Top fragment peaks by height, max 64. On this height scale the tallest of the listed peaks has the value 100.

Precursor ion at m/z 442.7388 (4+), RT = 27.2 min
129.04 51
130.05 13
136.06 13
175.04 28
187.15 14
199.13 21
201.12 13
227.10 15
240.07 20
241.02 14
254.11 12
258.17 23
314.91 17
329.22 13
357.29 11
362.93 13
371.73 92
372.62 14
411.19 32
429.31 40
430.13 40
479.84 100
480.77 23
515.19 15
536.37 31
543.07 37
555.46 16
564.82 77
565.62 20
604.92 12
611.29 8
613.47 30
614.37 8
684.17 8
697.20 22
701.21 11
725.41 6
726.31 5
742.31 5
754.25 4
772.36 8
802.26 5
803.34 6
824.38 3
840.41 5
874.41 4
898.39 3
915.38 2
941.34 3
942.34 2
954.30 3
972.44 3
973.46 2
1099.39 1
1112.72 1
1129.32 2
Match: GEKDIPGLTDNTVPRR (secure)
Calculated monoisotopic mass: 1766.9275 Da | Precursor mass error: -0.8 ppm | Bond coverage: 8 of 15 | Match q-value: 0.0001 | Precursor neutral mass: 1766.926 Da | Order not fixed by the main ion series: G1-E2, K3-I5, N11-R15
Identified fragments: 175.04 is y1; 742.31 is y6; 371.73 is y6^2+; 429.31 is y7^2+; 479.84 is y8^2+; 536.37 is y9^2+; 564.82 is y10^2+; 613.47 is y11^2+; 187.15 is b2; 543.07 is b5; 697.20 is b7; 411.19 is y3-NH3; 611.29 is y5-NH3; 725.41 is y6-NH3; 840.41 is y7-NH3; 941.34 is y8-NH3; 515.19 is a5; 314.91 is b3 or y5^2+; 942.34 is y8-NH3 isotope

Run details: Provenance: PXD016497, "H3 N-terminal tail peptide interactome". Sampled organism(s): Xenopus laevis. Conditions of this sample: material: egg extract; extract: biotinylated H3.3 N-terminal tail peptide pull-down, streptavidin beads. Proteolysis was carried out with trypsin. Instrument: Orbitrap Fusion; fragmentation: HCD. Fragments were measured at unit resolution, so match them within 0.5 m/z.